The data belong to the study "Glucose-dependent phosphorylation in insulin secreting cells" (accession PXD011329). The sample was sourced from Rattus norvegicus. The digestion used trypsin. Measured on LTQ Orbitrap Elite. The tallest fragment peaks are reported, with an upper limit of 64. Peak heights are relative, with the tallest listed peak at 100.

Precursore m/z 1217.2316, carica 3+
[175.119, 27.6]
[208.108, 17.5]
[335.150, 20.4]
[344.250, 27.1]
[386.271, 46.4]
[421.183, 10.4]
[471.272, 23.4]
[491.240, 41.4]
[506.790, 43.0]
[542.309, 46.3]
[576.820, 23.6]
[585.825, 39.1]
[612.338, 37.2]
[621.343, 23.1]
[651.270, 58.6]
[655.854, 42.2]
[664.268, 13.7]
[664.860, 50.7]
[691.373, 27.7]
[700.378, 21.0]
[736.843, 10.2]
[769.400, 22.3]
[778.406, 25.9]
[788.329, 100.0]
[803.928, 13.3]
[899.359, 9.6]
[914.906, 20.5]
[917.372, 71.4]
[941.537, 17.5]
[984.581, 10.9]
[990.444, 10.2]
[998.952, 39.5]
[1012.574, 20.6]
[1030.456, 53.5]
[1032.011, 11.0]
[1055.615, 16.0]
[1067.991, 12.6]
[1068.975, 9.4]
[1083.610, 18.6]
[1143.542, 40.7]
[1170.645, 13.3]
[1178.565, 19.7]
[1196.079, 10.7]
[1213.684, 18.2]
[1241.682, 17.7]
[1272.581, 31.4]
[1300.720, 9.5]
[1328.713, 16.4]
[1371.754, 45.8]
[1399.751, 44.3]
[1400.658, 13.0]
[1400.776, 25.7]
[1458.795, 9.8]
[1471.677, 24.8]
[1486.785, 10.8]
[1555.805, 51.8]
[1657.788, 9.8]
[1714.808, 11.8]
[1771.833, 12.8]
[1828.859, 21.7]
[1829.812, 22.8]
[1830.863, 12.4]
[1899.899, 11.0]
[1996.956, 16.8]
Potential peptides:
* (tmt)-RPAASSAAAASASASS(ph)PAGGGGEAQELLEHC(cam)GVC(cam)R (prob. 0.99)
Chemical formula: C141[13C]4H239N47[15N]O56PS2
Calculated mass: 3648.6613 Da
Matched intensity: 80%
Cleavages seen: 21 of 34
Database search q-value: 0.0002
Protein: Transcription intermediary factor 1-beta (Trim28, O08629)
Residues: 37-71
Species: Rattus norvegicus
Residues the ladder does not order: P2-A8, P17-A18, G19-E23, A24-Q25, G32-V33
Explained peaks: y1 = 175.12; y2 = 335.15; y4 = 491.24; y5 = 651.27; y6 = 788.33; y7 = 917.37; y8 = 1030.46; y9 = 1143.54; y10 = 1272.58; y12 = 1471.68; y17^2 = 914.91; y19^2 = 998.95; b1 = 386.27; b8 = 941.54; b8^2 = 471.27; b9 = 1012.57; b9^2 = 506.79; b10 = 1083.61; b10^2 = 542.31; b11 = 1170.65; b11^2 = 585.83; b12 = 1241.68; b12^2 = 621.34; b13 = 1328.71; b13^2 = 664.86; b14 = 1399.75; b14^2 = 700.38; b15 = 1486.79; y7-18 = 899.36; y19-17^2 = 990.44; b11-18^2 = 576.82; b12-18^2 = 612.34; b13-18^2 = 655.85; b14-18^2 = 691.37; b16-98 = 1555.81; b16-98^2 = 778.41; a9 = 984.58; a10 = 1055.62; a12 = 1213.68; a13 = 1300.72; a14 = 1371.75; a15 = 1458.80